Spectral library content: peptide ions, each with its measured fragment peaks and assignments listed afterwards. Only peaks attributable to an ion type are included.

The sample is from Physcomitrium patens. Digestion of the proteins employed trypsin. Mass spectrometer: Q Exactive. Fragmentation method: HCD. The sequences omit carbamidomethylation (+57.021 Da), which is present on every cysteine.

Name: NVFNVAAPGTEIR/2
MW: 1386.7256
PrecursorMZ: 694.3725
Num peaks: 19
120.081 53 imm F
141.102 13 int AP-CO
169.097 11 int AP
175.118 16 y1
186.124 100 a2
214.119 64 b2
243.134 7 int EI
262.118 21 int FN
288.203 12 y2
361.186 37 b3
475.233 10 b4
574.300 8 b5
672.366 81 y6
743.409 33 y7
814.443 91 y8
913.515 27 y9
1027.556 36 y10
1157.585 7 y11-NH3
1174.625 27 y11
Reliability: 0.99

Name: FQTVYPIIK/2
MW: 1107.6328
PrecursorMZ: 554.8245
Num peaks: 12
120.081 100 imm F
129.102 8 y1-H2O
136.076 9 imm Y
147.113 14 y1
183.150 6 int PI-CO
211.144 9 int PI
259.106 10 b2-NH3
260.196 11 y2
276.133 16 b2
470.335 21 y4
633.396 15 y5
833.517 20 y7
Reliability: 0.99